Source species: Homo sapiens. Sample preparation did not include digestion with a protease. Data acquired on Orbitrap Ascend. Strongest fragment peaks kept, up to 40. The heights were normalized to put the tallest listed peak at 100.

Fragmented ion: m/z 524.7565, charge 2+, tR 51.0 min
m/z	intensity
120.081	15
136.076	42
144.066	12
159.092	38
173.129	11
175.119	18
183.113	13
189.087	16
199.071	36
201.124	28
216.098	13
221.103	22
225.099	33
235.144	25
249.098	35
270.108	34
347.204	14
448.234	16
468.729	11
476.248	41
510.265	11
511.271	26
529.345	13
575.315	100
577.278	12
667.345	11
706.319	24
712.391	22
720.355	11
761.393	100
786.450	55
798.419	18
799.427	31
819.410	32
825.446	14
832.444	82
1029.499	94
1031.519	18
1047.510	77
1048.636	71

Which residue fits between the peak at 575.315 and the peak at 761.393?
They sit 186.078 apart, and that matches tryptophan (W) (residue mass 186.079).

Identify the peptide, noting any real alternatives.
DTAWVEATR
Certainty: high

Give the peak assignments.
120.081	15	?
136.076	42	?
144.066	12	?
159.092	38	imm. W
173.129	11	?
175.119	18	y1
183.113	13	?
189.087	16	a2
199.071	36	b2-H2O
201.124	28	?
216.098	13	?
221.103	22	?
225.099	33	?
235.144	25	?
249.098	35	?
270.108	34	b3-H2O
347.204	14	y3
448.234	16	?
468.729	11	?
476.248	41	y4
510.265	11	?
511.271	26	?
529.345	13	?
575.315	100	y5
577.278	12	?
667.345	11	?
706.319	24	?
712.391	22	?
720.355	11	?
761.393	100	y6
786.450	55	?
798.419	18	?
799.427	31	?
819.410	32	?
825.446	14	?
832.444	82	?
1029.499	94	?
1031.519	18	?
1047.510	77	?
1048.636	71	?

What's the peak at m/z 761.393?
Identity of m/z 761.393: y6 - the last 6 residues (WVEATR), charge 1+.

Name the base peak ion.
The peak at m/z 575.315 is y5: the last 5 residues (VEATR), charge 1+.

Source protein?
COP9 signalosome complex subunit 1 (GPS1, Q13098), residues 127 to 135.

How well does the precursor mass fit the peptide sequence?
Compared with the calculated m/z (524.7565), the error amounts to -0.1 ppm.